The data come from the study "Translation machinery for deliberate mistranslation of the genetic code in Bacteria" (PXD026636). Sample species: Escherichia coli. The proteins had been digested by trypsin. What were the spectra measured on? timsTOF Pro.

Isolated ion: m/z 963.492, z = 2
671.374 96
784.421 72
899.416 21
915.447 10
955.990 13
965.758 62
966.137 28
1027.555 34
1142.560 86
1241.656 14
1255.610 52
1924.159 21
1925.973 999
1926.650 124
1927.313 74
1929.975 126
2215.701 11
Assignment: VVGDQWVDGWLPENALK
ID confidence: 60%
Other contenders: something unlisted (confidence 40%)
Assigned peaks: y6 (671.37), y9 (1027.56), y11 (1241.66), b8 (899.42), b11 (1255.61), precursor (1925.97)